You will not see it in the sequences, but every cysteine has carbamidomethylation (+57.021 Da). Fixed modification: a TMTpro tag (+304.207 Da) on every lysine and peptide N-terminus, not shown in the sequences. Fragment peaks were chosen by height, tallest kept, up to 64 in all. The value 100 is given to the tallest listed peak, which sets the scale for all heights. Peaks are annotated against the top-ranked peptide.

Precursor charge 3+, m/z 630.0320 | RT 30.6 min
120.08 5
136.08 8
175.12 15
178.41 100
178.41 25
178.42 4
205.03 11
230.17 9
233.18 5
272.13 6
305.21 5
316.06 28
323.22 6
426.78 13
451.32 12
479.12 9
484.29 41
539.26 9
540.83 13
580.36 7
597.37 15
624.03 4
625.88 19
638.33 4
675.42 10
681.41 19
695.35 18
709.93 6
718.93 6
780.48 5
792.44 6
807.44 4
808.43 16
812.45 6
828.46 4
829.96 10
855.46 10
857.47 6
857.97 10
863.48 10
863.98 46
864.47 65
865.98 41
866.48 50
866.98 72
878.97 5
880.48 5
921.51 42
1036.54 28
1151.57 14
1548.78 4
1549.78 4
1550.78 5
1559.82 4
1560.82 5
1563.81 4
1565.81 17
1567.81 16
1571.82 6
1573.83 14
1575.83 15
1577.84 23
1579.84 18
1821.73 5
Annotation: 921.51 -> y8; 484.29 -> b3++; 1036.54 -> y9; 625.88 -> b6++; 695.35 -> y6; 808.43 -> y7; 175.12 -> y1; 597.37 -> b5++; 1151.57 -> y10; 426.78 -> b2++; 540.83 -> b4++; 675.42 -> b7++; 539.26 -> y4; 136.08 -> immonium Y; 718.93 -> b8++; 709.93 -> b8-H2O++; 272.13 -> y2-NH3; 305.21 -> tag ion; 638.33 -> y5; 624.03 -> parent-H2O+++
Candidate: KDDILGVSYNR (99%)
Modifications: only the fixed ones
Chemical formula: C71[13C]14H140N18[15N]4O25
Precursor error: +1.6 ppm
Explained intensity: 28%
Cleavages seen: 9 of 10
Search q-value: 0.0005
Source protein: Fermitin family homolog 1 (FERMT1, Q9BQL6)
Residues: 579-589

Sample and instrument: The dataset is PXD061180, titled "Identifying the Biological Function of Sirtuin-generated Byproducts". The biological source of the sample is Homo sapiens. Sample conditions: strain: HCT116; material: cell lysate; extract: soluble fraction after 48-58 °C heat gradient; multiplexed treatments: water control, O-acetyl-ADP-ribose, ADP-ribose, nicotinamide, NAD, AMP (1 mM each). The proteins underwent trypsin digestion. The mass spectrometer used was Orbitrap Fusion Lumos, with HCD as the fragmentation method.